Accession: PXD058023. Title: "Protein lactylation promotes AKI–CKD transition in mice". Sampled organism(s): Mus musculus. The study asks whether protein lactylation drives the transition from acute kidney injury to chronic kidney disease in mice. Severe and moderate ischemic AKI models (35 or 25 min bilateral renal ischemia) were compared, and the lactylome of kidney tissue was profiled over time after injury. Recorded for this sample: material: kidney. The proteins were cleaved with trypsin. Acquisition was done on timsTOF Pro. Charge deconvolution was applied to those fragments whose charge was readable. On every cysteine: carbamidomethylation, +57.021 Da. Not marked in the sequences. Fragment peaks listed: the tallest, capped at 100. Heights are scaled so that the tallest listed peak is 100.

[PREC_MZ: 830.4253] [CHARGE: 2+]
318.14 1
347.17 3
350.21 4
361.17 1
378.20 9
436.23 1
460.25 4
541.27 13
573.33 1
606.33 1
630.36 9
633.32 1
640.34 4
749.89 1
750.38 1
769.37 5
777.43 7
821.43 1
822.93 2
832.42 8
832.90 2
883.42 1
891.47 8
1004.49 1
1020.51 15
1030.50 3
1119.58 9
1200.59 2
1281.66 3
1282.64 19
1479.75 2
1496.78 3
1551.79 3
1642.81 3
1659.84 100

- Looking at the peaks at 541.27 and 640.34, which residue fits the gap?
  The gap amounts to 99.07; the matching residue is valine (V) at residue mass 99.07.

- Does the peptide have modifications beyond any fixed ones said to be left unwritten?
  Yes, as follows: hydroxyisobutyrylation on K2.

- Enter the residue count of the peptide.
  It contains 13 residues.

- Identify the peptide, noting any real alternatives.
  YK[+86.0368]YVENFGLIDGR (90%)

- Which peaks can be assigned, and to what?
  347.17: y3, 350.21: a2, 361.17: b2-17, 378.20: b2, 460.25: y4, 541.27: b3, 573.33: y5, 630.36: y6, 633.32: y11-17^2+, 640.34: b4, 769.37: b5, 777.43: y7, 821.43: precursor-18^2+, 883.42: b6, 891.47: y8, 1020.51: y9, 1119.58: y10, 1200.59: b9, 1282.64: y11, 1479.75: y12-17, 1496.78: y12, 1659.84: precursor